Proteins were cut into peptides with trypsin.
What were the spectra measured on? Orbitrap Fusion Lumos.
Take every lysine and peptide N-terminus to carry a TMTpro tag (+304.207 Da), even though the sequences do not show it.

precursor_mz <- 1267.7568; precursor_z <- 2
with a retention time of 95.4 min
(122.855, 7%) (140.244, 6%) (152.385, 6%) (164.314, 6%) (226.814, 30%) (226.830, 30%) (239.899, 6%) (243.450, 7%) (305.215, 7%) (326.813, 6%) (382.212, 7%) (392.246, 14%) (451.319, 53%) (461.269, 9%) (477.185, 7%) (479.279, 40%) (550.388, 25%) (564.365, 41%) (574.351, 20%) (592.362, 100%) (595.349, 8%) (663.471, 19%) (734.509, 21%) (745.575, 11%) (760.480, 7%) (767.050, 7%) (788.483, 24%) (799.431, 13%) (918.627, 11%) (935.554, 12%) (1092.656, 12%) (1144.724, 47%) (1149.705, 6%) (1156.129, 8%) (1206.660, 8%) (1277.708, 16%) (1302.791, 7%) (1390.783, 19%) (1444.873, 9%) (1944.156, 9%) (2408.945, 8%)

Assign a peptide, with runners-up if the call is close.
SSIPVFGVDALPEALALVK, probability 99%

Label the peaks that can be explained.
intact tag at 305.215 | b(1) at 392.246 | y(1) at 451.319 | b(2)-H2O at 461.269 | b(2) at 479.279 | y(2) at 550.388 | a(3) at 564.365 | b(3)-H2O at 574.351 | b(3) at 592.362 | y(3) at 663.471 | y(4) at 734.509 | b(5) at 788.483 | y(6) at 918.627 | b(6) at 935.554 | y(8) at 1144.724 | b(9) at 1206.660 | b(10) at 1277.708 | b(11) at 1390.783